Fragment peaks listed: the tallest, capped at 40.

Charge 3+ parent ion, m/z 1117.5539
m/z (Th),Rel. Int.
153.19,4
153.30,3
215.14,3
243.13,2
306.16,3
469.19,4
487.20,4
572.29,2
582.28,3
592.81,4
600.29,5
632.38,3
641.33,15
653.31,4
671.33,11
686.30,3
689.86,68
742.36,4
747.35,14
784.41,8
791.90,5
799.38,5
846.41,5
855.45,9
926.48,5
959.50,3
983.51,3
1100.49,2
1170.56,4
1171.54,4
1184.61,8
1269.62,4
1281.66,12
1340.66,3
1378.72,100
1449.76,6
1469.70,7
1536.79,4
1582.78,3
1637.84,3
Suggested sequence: ELEDIALAADEVAELMTSAPPPQLVGPSAEMR
Conf.: secure
Could also be: none in contention
Mods: none
Elemental formula: C144H236N36O51S2
Calculated mass: 3349.6422 Da
Error: -0.7 ppm
Backbone bonds with an ion: 22 of 31
Organism: Caenorhabditis elegans
Observed mass: 3349.640 Da
Stretches of unproven order: E1-L2, E3-D4, D10-E11, P22-Q23, G26-E30, M31-R32
Identified fragments: y2 (306.16), y7 (747.35), y8 (846.41), y9 (959.50), y11 (1184.61), y11^2+ (592.81), y12 (1281.66), y12^2+ (641.33), y13 (1378.72), y13^2+ (689.86), y14 (1449.76), y15 (1536.79), y16 (1637.84), b2 (243.13), b4 (487.20), b5 (600.29), b6 (671.33), b7 (784.41), b8 (855.45), b9 (926.48), b11 (1170.56), b12 (1269.62), b13 (1340.66), b14 (1469.70), b15 (1582.78), b4-H2O (469.19), b5-H2O (582.28), b6-H2O (653.31), a2 (215.14), a5 (572.29), internal PPPQLV (632.38)

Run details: Sample origin: Caenorhabditis elegans. Conditions of this sample: treatment: BS3 cross-linking; dose: 0.5 mM BS3; extract: in-gel trypsin digest of cross-linked bands. enzyme=trypsin. Note that the instrument was Orbitrap Ascend.